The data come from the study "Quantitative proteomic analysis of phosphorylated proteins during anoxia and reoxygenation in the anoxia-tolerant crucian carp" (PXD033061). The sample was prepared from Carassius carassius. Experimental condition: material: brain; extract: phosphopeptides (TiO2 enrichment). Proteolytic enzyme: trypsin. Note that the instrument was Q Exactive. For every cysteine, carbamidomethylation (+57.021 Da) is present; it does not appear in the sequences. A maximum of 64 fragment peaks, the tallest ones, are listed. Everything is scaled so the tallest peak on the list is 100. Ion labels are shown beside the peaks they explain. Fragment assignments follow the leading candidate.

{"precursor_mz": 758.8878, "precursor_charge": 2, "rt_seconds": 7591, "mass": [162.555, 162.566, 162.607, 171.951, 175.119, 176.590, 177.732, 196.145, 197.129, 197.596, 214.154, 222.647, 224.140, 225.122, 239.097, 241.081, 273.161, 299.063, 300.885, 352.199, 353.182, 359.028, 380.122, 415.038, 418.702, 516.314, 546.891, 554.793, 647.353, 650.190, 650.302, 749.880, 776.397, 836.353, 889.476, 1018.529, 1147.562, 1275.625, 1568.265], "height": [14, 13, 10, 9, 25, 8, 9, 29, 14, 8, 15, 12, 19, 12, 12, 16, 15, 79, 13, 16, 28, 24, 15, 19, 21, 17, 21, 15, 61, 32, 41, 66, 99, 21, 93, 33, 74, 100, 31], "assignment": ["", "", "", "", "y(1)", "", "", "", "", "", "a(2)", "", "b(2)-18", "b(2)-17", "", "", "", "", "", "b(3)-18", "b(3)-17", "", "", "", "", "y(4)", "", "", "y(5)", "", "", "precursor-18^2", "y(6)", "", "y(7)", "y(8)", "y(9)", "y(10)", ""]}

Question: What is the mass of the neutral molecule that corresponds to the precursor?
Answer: 1515.761 Da, calculated as (m/z − 1.00728) × 2.

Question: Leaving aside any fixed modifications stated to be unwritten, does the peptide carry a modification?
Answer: No, there is none to report.

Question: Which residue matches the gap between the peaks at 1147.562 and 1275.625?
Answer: For a gap of 128.063, the match is glutamine (Q), with residue mass 128.059.

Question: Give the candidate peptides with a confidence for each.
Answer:
* QLQEELEMLVER	0.99

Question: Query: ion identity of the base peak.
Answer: Identity of m/z 1275.625: y(10) - the last 10 residues (QEELEMLVER), charge 1+.

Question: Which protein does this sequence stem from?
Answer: 26S proteasome non-ATPase regulatory subunit 2 (LOC113058815, A0A6P6LDY4, Carassius auratus), residues 41 to 52; number of other genes with the same peptide: 1.

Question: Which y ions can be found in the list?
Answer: y1, y4, y5, y6, y7, y8, y9 and y10.